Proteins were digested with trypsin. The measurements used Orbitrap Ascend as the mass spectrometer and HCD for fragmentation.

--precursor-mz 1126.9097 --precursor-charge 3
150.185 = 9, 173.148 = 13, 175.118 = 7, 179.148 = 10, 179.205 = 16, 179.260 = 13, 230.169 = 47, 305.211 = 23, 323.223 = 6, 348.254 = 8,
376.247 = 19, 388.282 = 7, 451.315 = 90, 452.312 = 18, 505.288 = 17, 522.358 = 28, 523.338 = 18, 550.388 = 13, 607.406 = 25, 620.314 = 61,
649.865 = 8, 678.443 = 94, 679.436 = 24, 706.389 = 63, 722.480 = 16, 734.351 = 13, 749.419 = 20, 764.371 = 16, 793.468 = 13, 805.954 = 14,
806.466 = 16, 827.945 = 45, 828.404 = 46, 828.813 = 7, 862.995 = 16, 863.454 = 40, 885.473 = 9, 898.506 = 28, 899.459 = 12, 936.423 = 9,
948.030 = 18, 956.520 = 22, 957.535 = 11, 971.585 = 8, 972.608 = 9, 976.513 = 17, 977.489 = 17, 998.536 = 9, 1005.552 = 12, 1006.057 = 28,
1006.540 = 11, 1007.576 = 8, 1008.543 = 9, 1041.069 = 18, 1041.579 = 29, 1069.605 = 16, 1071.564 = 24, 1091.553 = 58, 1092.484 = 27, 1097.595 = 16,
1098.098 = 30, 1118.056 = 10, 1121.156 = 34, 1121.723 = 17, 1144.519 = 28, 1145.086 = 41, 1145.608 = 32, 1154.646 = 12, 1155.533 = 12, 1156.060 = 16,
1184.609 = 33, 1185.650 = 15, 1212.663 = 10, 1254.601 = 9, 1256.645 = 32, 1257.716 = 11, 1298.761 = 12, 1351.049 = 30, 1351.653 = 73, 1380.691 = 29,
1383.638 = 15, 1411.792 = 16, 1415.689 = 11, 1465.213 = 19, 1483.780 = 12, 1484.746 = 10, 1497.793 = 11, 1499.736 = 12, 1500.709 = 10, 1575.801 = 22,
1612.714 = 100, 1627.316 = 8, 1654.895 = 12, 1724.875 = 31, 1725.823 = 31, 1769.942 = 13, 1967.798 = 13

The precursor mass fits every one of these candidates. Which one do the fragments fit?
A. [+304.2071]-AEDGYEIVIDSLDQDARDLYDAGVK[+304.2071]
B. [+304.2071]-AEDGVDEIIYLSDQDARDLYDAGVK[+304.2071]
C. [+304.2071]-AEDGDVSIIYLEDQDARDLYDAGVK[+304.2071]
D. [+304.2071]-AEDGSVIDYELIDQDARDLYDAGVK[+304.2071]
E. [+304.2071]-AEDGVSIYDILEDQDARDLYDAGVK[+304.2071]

[+304.2071]-AEDGSVIDYELIDQDARDLYDAGVK[+304.2071], choice D.

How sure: 90%
Identified fragments: 305.211 = intact tag, 348.254 = a1, 376.247 = b1, 451.315 = y1, 505.288 = b2, 550.388 = y2, 607.406 = y3, 620.314 = b3, 678.443 = y4, 706.389 = y10²⁺, 764.371 = b5, 793.468 = y5, 827.945 = y12²⁺, 863.454 = b6, 956.520 = y6, 976.513 = b7, 998.536 = y15²⁺, 1069.605 = y7, 1091.553 = b8, 1155.533 = b18²⁺, 1254.601 = b9, 1383.638 = b10, 1411.792 = y10, 1654.895 = y12, 1724.875 = b13